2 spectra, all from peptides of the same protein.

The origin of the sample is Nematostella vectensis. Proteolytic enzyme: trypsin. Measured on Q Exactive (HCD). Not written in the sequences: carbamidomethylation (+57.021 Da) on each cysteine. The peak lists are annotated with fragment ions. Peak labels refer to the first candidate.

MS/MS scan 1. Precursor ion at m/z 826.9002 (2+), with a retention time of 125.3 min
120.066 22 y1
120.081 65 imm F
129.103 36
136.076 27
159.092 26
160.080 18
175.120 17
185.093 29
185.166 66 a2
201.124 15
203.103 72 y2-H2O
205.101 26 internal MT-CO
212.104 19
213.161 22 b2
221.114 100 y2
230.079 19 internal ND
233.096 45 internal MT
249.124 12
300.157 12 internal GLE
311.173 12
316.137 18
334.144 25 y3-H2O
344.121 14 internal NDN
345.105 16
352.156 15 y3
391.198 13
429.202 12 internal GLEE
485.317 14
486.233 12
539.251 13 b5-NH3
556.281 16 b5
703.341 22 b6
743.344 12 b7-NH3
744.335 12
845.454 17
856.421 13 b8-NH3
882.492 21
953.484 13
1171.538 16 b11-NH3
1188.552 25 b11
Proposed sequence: VINDNFGLEEGLMTT 99%

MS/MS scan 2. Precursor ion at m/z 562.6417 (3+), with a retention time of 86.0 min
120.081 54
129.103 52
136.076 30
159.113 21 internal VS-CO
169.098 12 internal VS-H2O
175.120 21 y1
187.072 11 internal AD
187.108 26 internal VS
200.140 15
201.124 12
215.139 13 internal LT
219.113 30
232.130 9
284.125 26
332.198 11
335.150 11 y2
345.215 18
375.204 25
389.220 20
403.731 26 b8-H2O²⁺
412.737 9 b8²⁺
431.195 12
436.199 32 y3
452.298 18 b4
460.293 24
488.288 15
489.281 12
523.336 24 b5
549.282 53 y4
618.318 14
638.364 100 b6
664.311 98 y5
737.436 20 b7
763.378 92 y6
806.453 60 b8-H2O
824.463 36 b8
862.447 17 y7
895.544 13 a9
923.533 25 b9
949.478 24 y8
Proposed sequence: RVPVADVSVVDLTCR 99%

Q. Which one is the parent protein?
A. Glyceraldehyde-3-phosphate dehydrogenase (NEMVEDRAFT_v1g243086, A7S5Y2).

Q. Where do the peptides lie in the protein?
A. VINDNFGLEEGLMTT (161-175), RVPVADVSVVDLTCR (232-246).

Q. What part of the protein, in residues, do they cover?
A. Sequence coverage: 30/334 residues, 9%.